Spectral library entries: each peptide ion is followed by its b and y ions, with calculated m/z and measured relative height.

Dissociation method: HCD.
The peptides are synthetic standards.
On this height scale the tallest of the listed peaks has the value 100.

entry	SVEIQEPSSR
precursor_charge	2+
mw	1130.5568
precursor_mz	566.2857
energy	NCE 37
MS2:
446.236		100 y4
187.108		63 b2
703.337		57 y6
945.464		43 y8
316.150		39 b3
816.421		35 y7
575.278		31 y5
175.119		11 y1
349.183		4 y3
262.151		3 y2

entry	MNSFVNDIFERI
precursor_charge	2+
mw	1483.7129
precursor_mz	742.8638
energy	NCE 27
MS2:
906.468		100 y7
1005.536		75 y8
1239.637		58 y10
246.091		42 b2
564.314		41 y4
1152.605		37 y9
333.123		26 b3
792.425		23 y6
417.246		13 y3
288.203		12 y2
1353.680		11 y11
480.191		10 b4
579.260		7 b5
620.322		4 y10++
693.302		3 b6
808.329		3 b7
921.413		3 b8
503.272		2 y8++
576.806		2 y9++

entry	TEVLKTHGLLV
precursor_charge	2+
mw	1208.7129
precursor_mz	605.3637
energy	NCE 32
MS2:
231.098		100 b2
330.166		31 b3
880.561		24 y8
231.170		22 y2
767.477		18 y7
433.740		17 b8++
490.282		15 b9++
538.335		10 y5
866.473		10 b8
639.382		8 y6
546.824		5 b10++
443.250		4 b4
1092.641		3 b10
118.086		2 y1
440.784		2 y8++
554.840		2 y10++
672.393		2 b6
809.452		2 b7
571.345		1 b5
1108.672		1 y10

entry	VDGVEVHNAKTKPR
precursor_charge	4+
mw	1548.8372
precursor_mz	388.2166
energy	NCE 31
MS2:
590.333		100 y10++
476.278		83 y8++
525.812		45 y9++
175.119		30 y1
501.314		26 y4
814.489		25 y7
272.172		22 y2
445.921		17 y12+++
407.748		16 y7++
700.446		14 y6
484.264		13 y13+++
272.124		12 b3
639.867		12 y11++
426.914		10 y11+++
629.409		10 y5
215.103		9 b2
400.267		8 y3
393.891		7 y10+++
951.548		6 y8
317.854		5 y8+++
350.877		5 y9+++
668.378		5 y12++
251.161		3 y4++
384.200		3 b11+++
459.249		2 b13+++

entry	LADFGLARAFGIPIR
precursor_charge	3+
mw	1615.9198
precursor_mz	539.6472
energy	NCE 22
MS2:
716.907		100 y13++
752.425		33 y14++
585.859		30 y11++
659.393		22 y12++
185.128		19 b2
300.155		9 b3
500.806		6 y9++
385.256		5 y3
555.361		5 y5
557.348		5 y10++
447.224		3 b4
458.256		2 b9++
504.245		2 b5
617.329		2 b6
422.737		1 b8++
465.288		1 y8++
531.790		1 b10++
560.301		1 b11++
616.843		1 b12++
702.430		1 y6

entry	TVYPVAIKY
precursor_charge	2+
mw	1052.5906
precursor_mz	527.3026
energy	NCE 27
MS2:
201.123		100 b2
427.245		66 y7++
853.482		61 y7
690.419		52 y6
345.713		37 y6++
310.176		23 y2
364.187		14 b3
494.297		8 y4
593.366		7 y5
182.081		6 y1
423.260		6 y3
631.345		2 b6
744.429		1 b7

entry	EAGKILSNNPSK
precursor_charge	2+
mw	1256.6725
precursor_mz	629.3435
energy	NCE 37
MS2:
759.400		100 y7
331.198		80 y3
872.484		77 y8
646.315		64 y6
499.287		25 b5
234.145		20 y2
147.113		18 y1
445.241		14 y4
559.283		12 y5
1057.600		11 y10
386.203		9 b4
529.304		8 y10++
564.822		8 y11++
927.489		8 b9
201.087		7 b2
612.372		7 b6
500.793		5 y9++
813.446		4 b8
1000.579		4 y9
258.108		2 b3
699.404		2 b7

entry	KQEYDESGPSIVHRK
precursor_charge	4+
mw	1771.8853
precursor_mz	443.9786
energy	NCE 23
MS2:
490.785		100 y9++
447.269		70 y8++
418.759		50 y7++
664.294		28 b5
555.307		24 y10++
386.203		19 b3
549.267		13 b4
612.820		13 y11++
279.508		9 y7+++
327.526		9 y9+++
793.336		9 b6
332.650		7 b5++
298.515		6 y8+++
440.273		6 y3
539.341		6 y4
370.232		5 y6++
147.113		3 y1
257.161		3 b2
397.172		3 b6++
440.688		3 b7++
303.214		2 y2
408.883		2 y11+++
652.425		2 y5
739.457		2 y6

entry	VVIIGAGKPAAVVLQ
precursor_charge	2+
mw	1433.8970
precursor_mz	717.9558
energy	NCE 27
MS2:
1076.683		100 b12
312.228		87 b3
538.845		85 b12++
1175.751		76 b13
199.144		62 b2
977.614		57 b11
588.379		54 b13++
260.160		45 y2
147.076		40 y1
489.311		36 b11++
425.312		26 b4
1010.599		24 y11
553.371		17 b6
1288.835		13 b14
1123.683		11 y12
482.334		9 b5
738.487		9 b8
359.229		7 y3
610.392		7 b7
882.541		7 y9
697.424		6 y7
644.921		5 b14++
953.578		5 y10
1236.767		4 y13
906.577		3 b10
453.792		2 b10++
458.297		1 y4
825.519		1 y8

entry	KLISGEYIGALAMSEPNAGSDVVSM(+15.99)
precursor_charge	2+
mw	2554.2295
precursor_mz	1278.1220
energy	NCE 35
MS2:
253.085		100 y2
992.435		43 y10
166.053		41 y1
904.514		38 b8
352.154		34 y3
791.430		27 b7
1032.572		27 b10
1145.656		22 b11
1216.694		19 b12
628.366		14 b6
355.270		12 b3
1347.734		9 b13
961.535		8 b9
710.303		7 y7
442.302		6 b4
451.222		6 y4
1563.809		6 b15
781.340		5 y8
499.324		3 b5
608.850		3 b12++
923.474		3 b18++
566.249		2 y5
1434.766		2 b14
242.186		1 b2

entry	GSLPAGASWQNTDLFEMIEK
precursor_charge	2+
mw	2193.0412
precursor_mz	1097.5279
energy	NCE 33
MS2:
968.959		100 y17++
1239.593		46 y10
520.280		42 y4
649.323		38 y5
258.145		37 b3
796.391		37 y6
276.155		35 y2
909.475		31 y7
1024.502		29 y8
389.239		28 y3
1367.651		28 y11
1125.550		27 y9
1553.730		25 y12
1640.762		24 y13
147.113		19 y1
1025.501		12 y18++
355.198		9 b4
554.293		9 b7
920.433		4 y16++
641.325		3 b8

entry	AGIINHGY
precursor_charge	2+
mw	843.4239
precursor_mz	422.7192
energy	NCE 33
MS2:
376.162		100 y3
603.289		71 y5
490.204		54 y4
773.394		24 y7
129.066		17 b2
242.150		14 b3
182.081		12 y1
716.373		10 y6
239.103		5 y2
302.148		3 y5++
358.690		3 y6++